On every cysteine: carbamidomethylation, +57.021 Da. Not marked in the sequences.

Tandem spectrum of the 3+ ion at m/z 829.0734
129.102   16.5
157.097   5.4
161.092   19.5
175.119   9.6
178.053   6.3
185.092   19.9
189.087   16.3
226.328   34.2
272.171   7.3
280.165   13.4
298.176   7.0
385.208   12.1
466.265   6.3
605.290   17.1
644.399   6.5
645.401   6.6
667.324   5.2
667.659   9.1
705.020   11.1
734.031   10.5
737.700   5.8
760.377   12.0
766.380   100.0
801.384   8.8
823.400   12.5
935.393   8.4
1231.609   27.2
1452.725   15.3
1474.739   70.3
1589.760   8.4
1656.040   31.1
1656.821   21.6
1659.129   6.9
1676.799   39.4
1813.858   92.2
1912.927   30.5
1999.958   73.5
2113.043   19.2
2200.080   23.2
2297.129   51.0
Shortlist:
1. STPSLSVHSDSRPPSSTYQQAPR (0.99)
PTMs: none; Chemical formula: C104H165N33O38; Theoretical neutral mass: 2484.1993 Da; Error: -0.4 ppm; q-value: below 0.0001; Source protein: Actin-binding LIM protein 2 (Ablim2, Q6KC51); Protein positions: 397-419; Taxon: Rattus norvegicus; Residues the ladder does not order: S1-T2, S11-R12, P13-A21
Peak identities:
m/z 157.097: int PS-CO
m/z 161.092: a2
m/z 175.119: y1
m/z 185.092: int PS
m/z 189.087: b2
m/z 272.171: y2
m/z 280.165: int PSL-H2O
m/z 298.176: int PSL
m/z 385.208: int PSLS
m/z 667.324: b13-H2O++
m/z 734.031: y20+++
m/z 766.380: y21+++
m/z 823.400: parent-NH3+++
m/z 1231.609: y11
m/z 1474.739: y13
m/z 1589.760: y14
m/z 1676.799: y15
m/z 1813.858: y16
m/z 1912.927: y17
m/z 1999.958: y18
m/z 2113.043: y19
m/z 2200.080: y20
m/z 2297.129: y21

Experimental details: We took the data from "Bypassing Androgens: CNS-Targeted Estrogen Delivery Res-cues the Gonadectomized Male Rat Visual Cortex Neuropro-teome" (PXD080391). Origin (species): Rattus norvegicus. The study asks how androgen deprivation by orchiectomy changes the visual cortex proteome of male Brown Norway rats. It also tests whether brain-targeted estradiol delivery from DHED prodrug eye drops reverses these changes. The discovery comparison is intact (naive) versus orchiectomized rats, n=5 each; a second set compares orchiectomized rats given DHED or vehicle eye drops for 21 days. The sample: strain: Brown Norway; material: visual cortex. Proteins were digested with trypsin. MS/MS acquired on Orbitrap Exploris 480.